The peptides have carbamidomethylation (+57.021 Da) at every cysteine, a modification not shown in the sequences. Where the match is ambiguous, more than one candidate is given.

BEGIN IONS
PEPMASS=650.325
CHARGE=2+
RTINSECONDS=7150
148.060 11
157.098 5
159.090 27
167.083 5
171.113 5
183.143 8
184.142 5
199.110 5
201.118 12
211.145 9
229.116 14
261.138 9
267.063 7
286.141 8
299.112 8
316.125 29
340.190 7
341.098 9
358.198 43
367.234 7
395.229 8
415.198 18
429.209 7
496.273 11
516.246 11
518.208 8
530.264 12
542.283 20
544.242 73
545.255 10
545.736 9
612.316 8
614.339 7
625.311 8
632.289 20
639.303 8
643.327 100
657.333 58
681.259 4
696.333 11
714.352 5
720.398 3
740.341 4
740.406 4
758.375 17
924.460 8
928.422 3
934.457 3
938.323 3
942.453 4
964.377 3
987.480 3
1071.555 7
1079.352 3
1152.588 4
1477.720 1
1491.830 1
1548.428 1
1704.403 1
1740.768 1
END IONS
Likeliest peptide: DIWEITPSPLE
Est. probability: 0.99
PTMs: none
Cleavages seen: 7 of 10
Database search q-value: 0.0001
Measured neutral mass: 1298.635 Da
Explained peaks: 148.060 -> y1, 358.198 -> y3, 542.283 -> y5, 643.327 -> y6, 1071.555 -> y9, 229.116 -> b2, 415.198 -> b3, 544.242 -> b4, 657.333 -> b5, 758.375 -> b6, 942.453 -> b8, 1152.588 -> b10, 340.190 -> y3-18, 625.311 -> y6-18, 639.303 -> b5-18, 924.460 -> b8-18, 516.246 -> a4, 171.113 -> TP-28 internal, 199.110 -> TP internal, 211.145 -> PL internal, 286.141 -> TPS internal, 395.229 -> PSPL internal, 530.264 -> WEIT internal, 159.090 -> W immonium

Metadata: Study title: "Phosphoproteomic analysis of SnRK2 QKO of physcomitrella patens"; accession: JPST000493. The study looks for phosphoproteins that act downstream of SnRK2 protein kinases in abscisic acid (ABA) signalling in the moss Physcomitrella patens. Phosphoproteomes of a SnRK2 quadruple knockout mutant were measured by label-free LC-MS/MS, presumably alongside wild type. Recorded for this sample: organism: Physcomitrella patens. Proteins were cut into peptides with trypsin. Measured on TripleTOF 5600.